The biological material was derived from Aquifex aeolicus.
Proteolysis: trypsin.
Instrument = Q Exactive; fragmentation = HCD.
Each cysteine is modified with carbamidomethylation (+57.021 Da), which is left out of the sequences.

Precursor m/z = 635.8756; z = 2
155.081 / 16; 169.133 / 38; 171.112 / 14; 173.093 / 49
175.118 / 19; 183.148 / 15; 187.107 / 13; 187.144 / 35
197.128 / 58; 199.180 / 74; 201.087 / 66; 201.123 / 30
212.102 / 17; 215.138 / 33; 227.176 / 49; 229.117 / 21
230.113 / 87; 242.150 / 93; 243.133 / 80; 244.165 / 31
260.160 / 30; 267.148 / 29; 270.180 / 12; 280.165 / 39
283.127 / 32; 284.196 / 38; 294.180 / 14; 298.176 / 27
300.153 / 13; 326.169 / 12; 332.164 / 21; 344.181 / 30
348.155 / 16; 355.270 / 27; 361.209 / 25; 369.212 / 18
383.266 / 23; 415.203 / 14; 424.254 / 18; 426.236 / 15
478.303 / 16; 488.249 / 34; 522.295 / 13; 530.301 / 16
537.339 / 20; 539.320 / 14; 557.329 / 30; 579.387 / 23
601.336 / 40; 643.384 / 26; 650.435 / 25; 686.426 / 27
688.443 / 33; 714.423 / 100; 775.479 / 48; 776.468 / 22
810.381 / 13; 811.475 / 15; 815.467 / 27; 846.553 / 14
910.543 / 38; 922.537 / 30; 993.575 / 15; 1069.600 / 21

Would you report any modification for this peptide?
Reportable modification: yes; oxidation on M6.

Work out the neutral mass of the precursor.
1269.737 Da, found by subtracting 1.00728 from the m/z and multiplying the difference by 2.

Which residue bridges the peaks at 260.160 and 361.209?
Gap 101.049: threonine (T), residue mass 101.048.

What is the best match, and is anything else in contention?
LLGVLM[+15.9949]APVTQL (prob. 99%)

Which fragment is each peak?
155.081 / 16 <unknown>; 169.133 / 38 <unknown>; 171.112 / 14 <unknown>; 173.093 / 49 <unknown>
175.118 / 19 <unknown>; 183.148 / 15 <unknown>; 187.107 / 13 <unknown>; 187.144 / 35 <unknown>
197.128 / 58 <unknown>; 199.180 / 74 <a2>; 201.087 / 66 <unknown>; 201.123 / 30 <unknown>
212.102 / 17 <unknown>; 215.138 / 33 <unknown>; 227.176 / 49 <b2>; 229.117 / 21 <unknown>
230.113 / 87 <unknown>; 242.150 / 93 <y2-H2O>; 243.133 / 80 <y2-NH3>; 244.165 / 31 <unknown>
260.160 / 30 <y2>; 267.148 / 29 <unknown>; 270.180 / 12 <internal-LGV>; 280.165 / 39 <internal-PVT-H2O>
283.127 / 32 <unknown>; 284.196 / 38 <b3>; 294.180 / 14 <unknown>; 298.176 / 27 <internal-PVT>
300.153 / 13 <unknown>; 326.169 / 12 <unknown>; 332.164 / 21 <internal-LM[+15.9949]A>; 344.181 / 30 <y3-NH3>
348.155 / 16 <unknown>; 355.270 / 27 <a4>; 361.209 / 25 <y3>; 369.212 / 18 <internal-APVT>
383.266 / 23 <b4>; 415.203 / 14 <internal-M[+15.9949]APV>; 424.254 / 18 <unknown>; 426.236 / 15 <internal-PVTQ>
478.303 / 16 <unknown>; 488.249 / 34 <unknown>; 522.295 / 13 <unknown>; 530.301 / 16 <unknown>
537.339 / 20 <unknown>; 539.320 / 14 <y5-H2O>; 557.329 / 30 <y5>; 579.387 / 23 <b6-CH4SO>
601.336 / 40 <unknown>; 643.384 / 26 <b6>; 650.435 / 25 <unknown>; 686.426 / 27 <a7>
688.443 / 33 <unknown>; 714.423 / 100 <b7>; 775.479 / 48 <unknown>; 776.468 / 22 <unknown>
810.381 / 13 <unknown>; 811.475 / 15 <b8>; 815.467 / 27 <unknown>; 846.553 / 14 <unknown>
910.543 / 38 <b9>; 922.537 / 30 <unknown>; 993.575 / 15 <b10-H2O>; 1069.600 / 21 <unknown>

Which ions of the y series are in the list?
y2, y3 and y5.